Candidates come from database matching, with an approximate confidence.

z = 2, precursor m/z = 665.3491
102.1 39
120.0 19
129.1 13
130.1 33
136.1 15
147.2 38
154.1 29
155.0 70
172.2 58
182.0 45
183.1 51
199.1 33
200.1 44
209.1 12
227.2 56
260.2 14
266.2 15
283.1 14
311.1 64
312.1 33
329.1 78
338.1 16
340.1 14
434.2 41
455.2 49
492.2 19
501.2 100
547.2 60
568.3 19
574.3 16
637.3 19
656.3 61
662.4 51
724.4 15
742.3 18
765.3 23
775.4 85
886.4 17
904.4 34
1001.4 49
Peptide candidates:
  QAEPELDLSSIK | very high, 99%
Chemical formula: C57H96N14O22; Precursor mass error: +1.0 ppm
Peaks accounted for: 129.1: y1-H2O | 147.2: y1 | 172.2: a2 | 182.0: b2-H2O | 183.1: b2-NH3 | 200.1: b2 | 260.2: y2 | 311.1: b3-H2O | 329.1: b3 | 434.2: y4 | 501.2: y9^2 | 547.2: y5 | 656.3: p-H2O^2 | 662.4: y6 | 765.3: b7-H2O | 775.4: y7 | 886.4: y8-H2O | 904.4: y8 | 1001.4: y9

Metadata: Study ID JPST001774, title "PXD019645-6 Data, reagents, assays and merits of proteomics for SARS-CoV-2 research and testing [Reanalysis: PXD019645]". Protein cleavage by trypsin. Data were collected on Orbitrap Fusion Lumos. Expect fragment mass errors of up to 0.5 m/z.